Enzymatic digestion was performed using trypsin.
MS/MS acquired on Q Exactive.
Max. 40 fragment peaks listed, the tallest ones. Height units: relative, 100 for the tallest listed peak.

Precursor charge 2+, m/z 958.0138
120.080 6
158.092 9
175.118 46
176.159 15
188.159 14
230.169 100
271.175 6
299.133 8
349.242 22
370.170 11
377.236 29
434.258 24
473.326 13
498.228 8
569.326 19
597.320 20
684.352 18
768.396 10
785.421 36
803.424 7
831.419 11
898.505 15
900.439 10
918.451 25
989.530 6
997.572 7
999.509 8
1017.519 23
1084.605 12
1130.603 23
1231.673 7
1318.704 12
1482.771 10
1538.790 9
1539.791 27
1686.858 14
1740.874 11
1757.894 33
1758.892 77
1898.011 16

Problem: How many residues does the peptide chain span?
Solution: It contains 15 residues.

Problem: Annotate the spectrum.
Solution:
y1+ +R 175.118
y7+ 785.421
y8+ +L 898.505
y9+ +V 997.572
y10+ +S 1084.605
y11+ +F 1231.673
y12+ +S 1318.704
y14+ +GY 1538.790
b1+ +[TMT6plex]-F 377.236
b2+ +G 434.258
b3+ +Y 597.320
b4+ +S 684.352
b5+ +F 831.419
b6+ +S 918.451
b7+ +V 1017.519
b8+ +L 1130.603
y1-NH3+ 158.092
y2-NH3+ 271.175
y7-NH3+ 768.396
b6-H2O+ 900.439
b7-H2O+ 999.509
a1+ 349.242
a3+ 569.326
a5+ 803.424
a7+ 989.530
int(PSN) 299.133
int(PSNA) 370.170
int(PSNAQ) 498.228
imm(F) 120.080
cleaved tag 230.169

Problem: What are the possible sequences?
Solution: [TMT6plex]-FGYSFSVLPSNAQLR
Confidence in the match: confident

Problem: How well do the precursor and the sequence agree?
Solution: Theory gives m/z 958.0174; the error is then -3.8 ppm.

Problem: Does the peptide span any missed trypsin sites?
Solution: No, none.

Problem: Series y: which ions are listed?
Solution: y1, y7, y8, y9, y10, y11, y12 and y14.

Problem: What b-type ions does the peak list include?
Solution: b1, b2, b3, b4, b5, b6, b7 and b8.